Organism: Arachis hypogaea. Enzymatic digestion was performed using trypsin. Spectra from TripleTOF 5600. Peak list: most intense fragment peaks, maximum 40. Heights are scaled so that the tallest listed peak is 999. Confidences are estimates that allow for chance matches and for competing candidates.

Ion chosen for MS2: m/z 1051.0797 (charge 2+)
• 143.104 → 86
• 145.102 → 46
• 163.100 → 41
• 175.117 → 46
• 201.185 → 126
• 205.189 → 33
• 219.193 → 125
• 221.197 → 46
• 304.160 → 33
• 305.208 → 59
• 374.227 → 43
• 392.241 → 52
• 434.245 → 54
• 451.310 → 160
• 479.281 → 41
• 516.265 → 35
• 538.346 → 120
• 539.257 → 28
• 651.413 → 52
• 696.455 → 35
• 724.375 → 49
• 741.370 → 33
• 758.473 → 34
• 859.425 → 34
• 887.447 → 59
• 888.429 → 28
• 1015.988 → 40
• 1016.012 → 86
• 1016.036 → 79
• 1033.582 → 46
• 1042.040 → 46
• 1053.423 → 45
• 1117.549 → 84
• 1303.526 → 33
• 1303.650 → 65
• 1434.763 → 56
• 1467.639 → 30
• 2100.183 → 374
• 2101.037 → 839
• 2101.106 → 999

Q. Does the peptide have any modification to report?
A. Yes. The peptide carries the following: an iTRAQ 8-plex tag on the N-terminus and an iTRAQ 8-plex tag on K13.

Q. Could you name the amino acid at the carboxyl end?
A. Lysine (K).

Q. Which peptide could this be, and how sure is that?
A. (+304.21)-SSSTGYTEWFLSK(+304.21) [very high]

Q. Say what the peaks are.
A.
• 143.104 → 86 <none>
• 145.102 → 46 <none>
• 163.100 → 41 <none>
• 175.117 → 46 <none>
• 201.185 → 126 <none>
• 205.189 → 33 <none>
• 219.193 → 125 <none>
• 221.197 → 46 <none>
• 304.160 → 33 <none>
• 305.208 → 59 <none>
• 374.227 → 43 <none>
• 392.241 → 52 <b1>
• 434.245 → 54 <none>
• 451.310 → 160 <y1>
• 479.281 → 41 <b2>
• 516.265 → 35 <none>
• 538.346 → 120 <y2>
• 539.257 → 28 <none>
• 651.413 → 52 <none>
• 696.455 → 35 <none>
• 724.375 → 49 <b5>
• 741.370 → 33 <none>
• 758.473 → 34 <none>
• 859.425 → 34 <none>
• 887.447 → 59 <b6>
• 888.429 → 28 <none>
• 1015.988 → 40 <none>
• 1016.012 → 86 <none>
• 1016.036 → 79 <none>
• 1033.582 → 46 <none>
• 1042.040 → 46 <precursor-H2O++>
• 1053.423 → 45 <none>
• 1117.549 → 84 <b8>
• 1303.526 → 33 <none>
• 1303.650 → 65 <none>
• 1434.763 → 56 <y9>
• 1467.639 → 30 <none>
• 2100.183 → 374 <none>
• 2101.037 → 839 <none>
• 2101.106 → 999 <precursor>

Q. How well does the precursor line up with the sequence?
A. The m/z calculates to 1051.0567, so the error is +21.9 ppm.

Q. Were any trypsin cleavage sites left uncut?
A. Count: 0.

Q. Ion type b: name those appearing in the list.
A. b1, b2, b5, b6 and b8.